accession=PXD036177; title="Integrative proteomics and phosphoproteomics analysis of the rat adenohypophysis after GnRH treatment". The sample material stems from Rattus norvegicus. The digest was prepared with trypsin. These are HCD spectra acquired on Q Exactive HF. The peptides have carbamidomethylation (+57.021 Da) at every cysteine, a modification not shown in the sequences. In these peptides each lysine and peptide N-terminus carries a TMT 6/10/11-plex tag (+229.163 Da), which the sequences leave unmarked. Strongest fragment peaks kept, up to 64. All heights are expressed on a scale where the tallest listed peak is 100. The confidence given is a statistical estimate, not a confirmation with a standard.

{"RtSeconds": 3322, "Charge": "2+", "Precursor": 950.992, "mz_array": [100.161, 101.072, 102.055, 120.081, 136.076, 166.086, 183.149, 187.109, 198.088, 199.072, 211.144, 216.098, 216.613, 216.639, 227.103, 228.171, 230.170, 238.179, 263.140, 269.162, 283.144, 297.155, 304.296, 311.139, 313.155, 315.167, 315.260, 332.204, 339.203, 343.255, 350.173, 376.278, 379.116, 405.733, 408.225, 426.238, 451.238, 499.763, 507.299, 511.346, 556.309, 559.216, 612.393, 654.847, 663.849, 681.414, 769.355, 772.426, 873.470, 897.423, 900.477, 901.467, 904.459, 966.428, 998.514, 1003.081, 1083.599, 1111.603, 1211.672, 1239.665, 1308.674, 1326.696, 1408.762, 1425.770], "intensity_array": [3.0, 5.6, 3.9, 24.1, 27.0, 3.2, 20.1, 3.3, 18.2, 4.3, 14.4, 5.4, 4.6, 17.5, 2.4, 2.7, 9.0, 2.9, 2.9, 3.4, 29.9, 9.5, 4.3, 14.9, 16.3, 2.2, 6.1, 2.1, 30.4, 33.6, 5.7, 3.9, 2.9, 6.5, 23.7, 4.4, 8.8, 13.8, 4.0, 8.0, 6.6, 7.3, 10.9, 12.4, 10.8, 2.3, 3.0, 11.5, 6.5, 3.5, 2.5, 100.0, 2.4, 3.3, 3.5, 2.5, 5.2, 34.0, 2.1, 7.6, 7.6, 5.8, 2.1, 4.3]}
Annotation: y1 at 166.086, y2 at 313.155, b1 at 343.255, b3 at 511.346, b4 at 612.393, b5 at 772.426, b6 at 901.467, b7 at 998.514, b8 at 1111.603, b9 at 1239.665, b10 at 1326.696, b11 at 1425.770, b10-H2O at 1308.674, a1 at 315.260, a6 at 873.470, a9 at 1211.672, internal PI-CO at 183.149, internal SV at 187.109, internal QS-H2O at 198.088, internal PI at 211.144, internal QS at 216.098, internal EP at 227.103, internal VY at 263.140, internal YF-CO at 283.144, internal QSV-H2O at 297.155, internal YF at 311.139, internal QSV at 315.167, internal PIQ at 339.203, internal SVY at 350.173, internal PIQS at 426.238, internal PATCE at 559.216, imm. Q at 101.072, imm. E at 102.055, imm. F at 120.081, imm. Y at 136.076, whole tag at 230.170
Top hit: IPATCEPIQSVYFF, confident
PTMs: only the fixed ones; Theoretical neutral mass: 1899.9644 Da; Explained intensity: 75%; Backbone bonds with an ion: 12 of 13; From protein: Aa1018 (Vtn, Q7TQ11); Protein's organism: Rattus norvegicus; Precursor neutral mass: 1899.969 Da; Cleavage: one end was not made by the enzyme; Order not fixed by the main ion series: P2-A3